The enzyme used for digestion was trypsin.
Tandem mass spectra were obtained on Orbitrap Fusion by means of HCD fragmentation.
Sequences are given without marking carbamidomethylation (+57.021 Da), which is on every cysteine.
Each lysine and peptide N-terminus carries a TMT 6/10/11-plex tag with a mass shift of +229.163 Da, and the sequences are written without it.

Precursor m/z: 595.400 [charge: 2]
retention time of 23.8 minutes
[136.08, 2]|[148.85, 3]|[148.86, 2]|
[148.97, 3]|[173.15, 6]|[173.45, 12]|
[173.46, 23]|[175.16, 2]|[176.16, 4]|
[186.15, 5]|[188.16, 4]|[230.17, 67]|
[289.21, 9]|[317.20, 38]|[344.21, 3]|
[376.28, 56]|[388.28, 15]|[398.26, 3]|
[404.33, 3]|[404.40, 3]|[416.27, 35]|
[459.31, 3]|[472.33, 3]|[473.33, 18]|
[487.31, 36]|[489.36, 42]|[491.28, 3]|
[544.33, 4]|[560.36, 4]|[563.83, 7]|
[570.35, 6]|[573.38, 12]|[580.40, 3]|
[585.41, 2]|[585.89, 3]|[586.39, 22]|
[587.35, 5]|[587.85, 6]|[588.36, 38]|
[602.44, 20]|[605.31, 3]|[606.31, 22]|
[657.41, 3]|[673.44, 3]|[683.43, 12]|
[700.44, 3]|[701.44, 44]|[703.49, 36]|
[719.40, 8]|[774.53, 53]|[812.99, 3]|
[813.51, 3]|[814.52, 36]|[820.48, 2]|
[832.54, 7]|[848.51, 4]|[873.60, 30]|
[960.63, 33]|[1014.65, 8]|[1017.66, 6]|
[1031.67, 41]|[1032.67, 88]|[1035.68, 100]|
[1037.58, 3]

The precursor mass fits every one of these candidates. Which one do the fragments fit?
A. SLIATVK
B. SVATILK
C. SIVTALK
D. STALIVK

Answer: B
b and y ions that find a matching peak: 4 for A, 12 for B, 6 for C and 4 for D.

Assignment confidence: 0.99
Peak assignments: {"y1": 376.28, "y2": 489.36, "y3": 602.44, "y4": 703.49, "y5": 774.53, "y6": 873.60, "b1": 317.20, "b2": 416.27, "b3": 487.31, "b4": 588.36, "b5": 701.44, "b6": 814.52, "b2-H2O": 398.26, "b4-H2O": 570.35, "b5-H2O": 683.43, "a1": 289.21, "a2": 388.28, "a3": 459.31, "a4": 560.36, "a5": 673.44, "p-H2O++": 586.39, "tag ion": 230.17}